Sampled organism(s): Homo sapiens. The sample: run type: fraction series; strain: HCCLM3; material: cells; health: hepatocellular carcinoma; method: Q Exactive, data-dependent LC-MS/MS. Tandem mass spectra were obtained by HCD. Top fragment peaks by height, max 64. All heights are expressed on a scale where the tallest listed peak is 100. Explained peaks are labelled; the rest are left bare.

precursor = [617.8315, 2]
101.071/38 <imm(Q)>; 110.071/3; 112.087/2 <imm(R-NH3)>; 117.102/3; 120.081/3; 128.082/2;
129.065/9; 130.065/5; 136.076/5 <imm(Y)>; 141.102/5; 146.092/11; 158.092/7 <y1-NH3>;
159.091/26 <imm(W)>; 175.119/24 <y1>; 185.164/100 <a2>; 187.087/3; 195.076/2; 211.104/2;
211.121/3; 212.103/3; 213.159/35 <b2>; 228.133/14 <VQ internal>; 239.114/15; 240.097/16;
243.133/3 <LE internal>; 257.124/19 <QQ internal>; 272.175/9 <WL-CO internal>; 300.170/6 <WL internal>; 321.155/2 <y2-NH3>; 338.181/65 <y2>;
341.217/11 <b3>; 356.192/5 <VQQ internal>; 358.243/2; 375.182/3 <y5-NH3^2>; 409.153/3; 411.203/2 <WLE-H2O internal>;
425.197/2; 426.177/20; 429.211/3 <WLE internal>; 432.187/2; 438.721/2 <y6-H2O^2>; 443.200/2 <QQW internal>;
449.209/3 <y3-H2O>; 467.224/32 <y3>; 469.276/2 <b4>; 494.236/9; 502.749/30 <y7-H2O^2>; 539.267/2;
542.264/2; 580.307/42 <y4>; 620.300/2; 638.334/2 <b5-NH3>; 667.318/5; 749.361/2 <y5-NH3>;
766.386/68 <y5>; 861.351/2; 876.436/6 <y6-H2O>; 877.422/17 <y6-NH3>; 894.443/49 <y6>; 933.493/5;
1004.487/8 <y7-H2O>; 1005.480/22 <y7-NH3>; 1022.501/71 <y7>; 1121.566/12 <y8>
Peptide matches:
- IVQQWLEYR - almost certain
Mods: none
Mass error: -1.7 ppm
Protein: Eukaryotic translation elongation factor 1 epsilon-1 (EEF1E1, O43324)
Measured neutral mass: 1233.648 Da